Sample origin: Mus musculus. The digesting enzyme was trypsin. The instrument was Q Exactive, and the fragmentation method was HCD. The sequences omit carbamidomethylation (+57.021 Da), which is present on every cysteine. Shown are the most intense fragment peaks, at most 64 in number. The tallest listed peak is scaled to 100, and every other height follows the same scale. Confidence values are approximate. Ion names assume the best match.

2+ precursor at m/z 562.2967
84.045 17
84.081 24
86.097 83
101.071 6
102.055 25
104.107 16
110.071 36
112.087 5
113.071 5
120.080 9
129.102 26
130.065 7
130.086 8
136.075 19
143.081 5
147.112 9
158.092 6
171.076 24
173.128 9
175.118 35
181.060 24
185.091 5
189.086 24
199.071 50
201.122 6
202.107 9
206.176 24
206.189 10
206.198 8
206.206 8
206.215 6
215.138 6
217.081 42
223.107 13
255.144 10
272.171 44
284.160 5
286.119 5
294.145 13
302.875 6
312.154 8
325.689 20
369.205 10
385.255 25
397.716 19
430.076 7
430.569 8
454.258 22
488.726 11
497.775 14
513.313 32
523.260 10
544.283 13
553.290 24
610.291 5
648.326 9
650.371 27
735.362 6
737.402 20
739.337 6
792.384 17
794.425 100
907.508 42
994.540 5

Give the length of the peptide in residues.
10 residues in total.

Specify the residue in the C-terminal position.
Arginine, written R.

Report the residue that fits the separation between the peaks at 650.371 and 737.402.
The observed gap, 87.031, agrees with the residue mass of serine (S), 87.032.

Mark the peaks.
y_1+ = 175.118, y_2+ = 272.171, y_3+ = 385.255, y_4+ = 513.313, y_5+ = 650.371, y_5++ = 325.689, y_6+ = 737.402, y_6++ = 369.205, y_7+ = 794.425, y_7++ = 397.716, y_8+ = 907.508, y_8++ = 454.258, y_9+ = 994.540, y_9++ = 497.775, b_2+ = 217.081, b_7+ = 739.337, y_1-NH3+ = 158.092, y_2-NH3+ = 255.144, b_2-H2O+ = 199.071, b_3-H2O+ = 312.154, a_1+ = 102.055, a_2+ = 189.086, p-H2O++ = 553.290, internal SL-CO = 173.128, internal SL = 201.122, immonium Q-NH3 = 84.045, immonium L/I = 86.097, immonium Q = 101.071, immonium H = 110.071, immonium R-NH3 = 112.087

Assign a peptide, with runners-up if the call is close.
  [Acetyl]-SSLGSHQLPR: very likely

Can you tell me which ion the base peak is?
m/z 794.425 is due to y_7+, that is, the last 7 residues (GSHQLPR), charge 1+.

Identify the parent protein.
BAG family molecular chaperone regulator 3 (Bag3, Q9JLV1), residues 200 to 209.